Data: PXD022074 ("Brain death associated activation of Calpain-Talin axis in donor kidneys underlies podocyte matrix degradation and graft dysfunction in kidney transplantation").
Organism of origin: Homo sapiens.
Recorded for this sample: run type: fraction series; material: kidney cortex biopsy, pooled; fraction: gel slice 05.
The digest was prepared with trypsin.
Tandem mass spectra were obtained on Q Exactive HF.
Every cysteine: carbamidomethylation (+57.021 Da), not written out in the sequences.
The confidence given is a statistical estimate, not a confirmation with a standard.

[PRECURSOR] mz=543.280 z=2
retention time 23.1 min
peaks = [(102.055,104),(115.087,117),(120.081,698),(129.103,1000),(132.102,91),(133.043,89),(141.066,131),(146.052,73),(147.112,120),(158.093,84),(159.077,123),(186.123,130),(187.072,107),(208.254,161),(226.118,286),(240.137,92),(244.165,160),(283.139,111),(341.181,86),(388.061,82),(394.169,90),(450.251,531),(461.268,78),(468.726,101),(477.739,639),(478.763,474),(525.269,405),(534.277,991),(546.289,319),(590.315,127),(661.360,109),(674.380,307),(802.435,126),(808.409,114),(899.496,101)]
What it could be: {"EGPQKREEL": "90%"}
Elemental formula: C45H76N14O17
Share of listed intensity explained: 54%
Bonds covered: 6 of 8
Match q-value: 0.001
Source protein: UDP-glucose:glycoprotein glucosyltransferase 1 (UGGT1, Q9NYU2)
Protein positions: 1547-1555
Observed mass: 1084.545 Da
Peaks accounted for: [(534.277, "precursor-H2O++"), (477.739, "b8++"), (450.251, "y7++"), (478.763, "y8++"), (546.289, "y4"), (674.380, "y5"), (226.118, "internal PQ"), (802.435, "y6"), (159.077, "a2"), (283.139, "internal GPQ"), (187.072, "b2"), (102.055, "a1"), (899.496, "y7"), (468.726, "b8-H2O++"), (132.102, "y1"), (394.169, "b4-H2O")]